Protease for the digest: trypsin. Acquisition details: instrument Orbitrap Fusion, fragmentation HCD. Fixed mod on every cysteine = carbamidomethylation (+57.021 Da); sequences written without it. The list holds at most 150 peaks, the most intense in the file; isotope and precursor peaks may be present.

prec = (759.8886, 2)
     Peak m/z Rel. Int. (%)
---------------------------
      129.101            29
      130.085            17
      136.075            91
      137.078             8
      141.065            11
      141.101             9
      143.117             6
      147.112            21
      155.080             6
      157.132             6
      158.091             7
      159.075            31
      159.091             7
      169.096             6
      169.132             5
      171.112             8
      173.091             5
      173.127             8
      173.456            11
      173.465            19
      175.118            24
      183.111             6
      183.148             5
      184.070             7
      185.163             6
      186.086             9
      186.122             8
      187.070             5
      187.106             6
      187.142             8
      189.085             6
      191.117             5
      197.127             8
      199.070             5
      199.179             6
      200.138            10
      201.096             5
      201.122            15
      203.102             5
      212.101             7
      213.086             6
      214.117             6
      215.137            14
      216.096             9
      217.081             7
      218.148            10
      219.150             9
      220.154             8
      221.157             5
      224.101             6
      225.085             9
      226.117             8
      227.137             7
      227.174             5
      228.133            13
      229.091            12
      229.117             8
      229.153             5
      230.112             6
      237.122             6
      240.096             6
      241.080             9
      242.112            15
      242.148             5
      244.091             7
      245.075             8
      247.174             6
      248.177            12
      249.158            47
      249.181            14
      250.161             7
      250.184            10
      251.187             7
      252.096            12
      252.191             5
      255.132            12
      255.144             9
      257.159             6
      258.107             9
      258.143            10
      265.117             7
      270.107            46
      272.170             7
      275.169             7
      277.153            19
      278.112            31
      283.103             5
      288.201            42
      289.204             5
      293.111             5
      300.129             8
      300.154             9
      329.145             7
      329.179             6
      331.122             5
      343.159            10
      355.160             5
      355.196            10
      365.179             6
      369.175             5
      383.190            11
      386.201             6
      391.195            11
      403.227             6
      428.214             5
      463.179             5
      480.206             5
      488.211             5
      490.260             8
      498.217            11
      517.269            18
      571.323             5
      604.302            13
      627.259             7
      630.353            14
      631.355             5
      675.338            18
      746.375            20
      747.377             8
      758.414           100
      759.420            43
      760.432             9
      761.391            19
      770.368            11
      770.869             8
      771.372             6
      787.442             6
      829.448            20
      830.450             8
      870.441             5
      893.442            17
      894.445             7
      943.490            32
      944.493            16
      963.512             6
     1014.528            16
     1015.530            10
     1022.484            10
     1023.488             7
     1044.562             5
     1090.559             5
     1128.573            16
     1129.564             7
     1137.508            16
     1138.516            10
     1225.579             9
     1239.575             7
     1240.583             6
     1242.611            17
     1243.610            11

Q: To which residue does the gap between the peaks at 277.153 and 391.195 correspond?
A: Observed 114.042, residue mass 114.043, matched to asparagine (N).

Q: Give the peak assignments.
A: 175.118 y1 | 288.201 y2 | 403.227 y3 | 517.269 y4 | 630.353 y5 | 829.448 y7 | 943.490 y8 | 1014.528 y9 | 1128.573 y10 | 1242.611 y11 | 277.153 b2 | 391.195 b3 | 158.091 y1-17 | 386.201 y3-17 | 1225.579 y11-17 | 488.211 b4-17 | 249.158 a2 | 300.129 internal NNA | 343.159 internal IND | 136.075 Imm-Y | 137.078 Imm-Y 13C | 250.161 a2 13C | 289.204 y2 13C | 631.355 y5 13C | 830.450 y7 13C | 944.493 y8 13C | 1015.530 y9 13C | 1243.610 y11 13C

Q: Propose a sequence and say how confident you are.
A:
#1 YINNANAQINDLR 0.99

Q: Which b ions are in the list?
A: b2 and b3.

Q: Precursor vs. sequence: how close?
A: Calculated m/z: 759.8866; error: +2.6 ppm.

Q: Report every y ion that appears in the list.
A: y1, y2, y3, y4, y5, y7, y8, y9, y10 and y11.

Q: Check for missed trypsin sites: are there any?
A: Missed sites: 0.